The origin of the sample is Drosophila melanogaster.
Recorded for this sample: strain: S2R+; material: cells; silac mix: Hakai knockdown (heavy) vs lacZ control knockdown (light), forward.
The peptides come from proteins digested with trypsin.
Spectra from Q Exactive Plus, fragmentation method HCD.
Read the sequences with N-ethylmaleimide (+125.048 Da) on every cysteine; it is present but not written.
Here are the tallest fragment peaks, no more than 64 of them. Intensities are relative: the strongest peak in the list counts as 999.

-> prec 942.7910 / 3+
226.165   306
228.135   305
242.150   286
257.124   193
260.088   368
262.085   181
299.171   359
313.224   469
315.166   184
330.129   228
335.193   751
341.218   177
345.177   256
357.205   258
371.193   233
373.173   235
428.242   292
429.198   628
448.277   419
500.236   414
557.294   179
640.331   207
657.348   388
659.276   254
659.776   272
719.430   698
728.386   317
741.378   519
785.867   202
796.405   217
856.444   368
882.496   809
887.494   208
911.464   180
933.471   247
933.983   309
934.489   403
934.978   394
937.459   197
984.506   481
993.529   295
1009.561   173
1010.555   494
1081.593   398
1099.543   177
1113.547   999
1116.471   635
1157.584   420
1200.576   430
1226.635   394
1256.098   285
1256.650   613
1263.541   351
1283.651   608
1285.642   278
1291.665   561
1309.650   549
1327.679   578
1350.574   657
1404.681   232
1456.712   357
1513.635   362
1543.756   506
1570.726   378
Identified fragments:
| m/z | ion |
|---|---|
| 299.171 | b3 |
| 335.193 | y3 |
| 345.177 | int. TDK |
| 448.277 | y4 |
| 719.430 | y7 |
| 785.867 | y13 2+ |
| 882.496 | y8 |
| 911.464 | b9-H2O |
| 993.529 | y9-NH3 |
| 1010.555 | y9 |
| 1081.593 | y10 |
| 1157.584 | b11 |
| 1200.576 | y21 2+ |
| 1256.098 | y22-NH3 2+ |
| 1256.650 | b12 |
| 1309.650 | y11 |
| 1570.726 | y13 |
Best candidate: GLQQGTTDKDLVNM[+15.9949]CAQYGTIISTK (90%)
Modifications: oxidation on M14
Calculated monoisotopic mass: 2825.3575 Da
Share of listed intensity explained: 31%
Protein: Protein alan shepard (shep, Q8MSV2)
Position in protein: 249-273
Precursor neutral mass: 2825.351 Da